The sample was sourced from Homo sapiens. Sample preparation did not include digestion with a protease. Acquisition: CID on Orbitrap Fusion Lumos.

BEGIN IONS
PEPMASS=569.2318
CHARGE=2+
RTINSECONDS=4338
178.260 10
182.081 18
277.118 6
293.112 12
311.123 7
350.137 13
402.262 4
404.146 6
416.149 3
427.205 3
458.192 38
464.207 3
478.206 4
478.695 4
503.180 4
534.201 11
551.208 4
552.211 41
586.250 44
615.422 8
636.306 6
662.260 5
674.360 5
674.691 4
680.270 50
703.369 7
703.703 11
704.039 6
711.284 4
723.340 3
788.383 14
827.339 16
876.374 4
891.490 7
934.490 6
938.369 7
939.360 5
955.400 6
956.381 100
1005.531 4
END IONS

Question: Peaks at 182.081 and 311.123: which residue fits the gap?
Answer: Subtraction gives 129.042, which matches the residue mass of glutamate (E) (129.043).

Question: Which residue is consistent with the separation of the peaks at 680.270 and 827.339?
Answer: The gap equals 147.069 and corresponds to phenylalanine (F), which has a residue mass of 147.068.

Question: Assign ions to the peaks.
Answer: 182.081 (y1), 311.123 (y2), 458.192 (y3), 586.250 (y4), 552.211 (b5), 680.270 (b6), 827.339 (b7), 956.381 (b8), 293.112 (y2-H2O), 534.201 (b5-H2O), 662.260 (b6-H2O), 938.369 (b8-H2O), 939.360 (b8-NH3), 277.118 (FE internal)

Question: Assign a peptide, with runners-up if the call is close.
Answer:
* MTDGFQFEY: near certain, 99%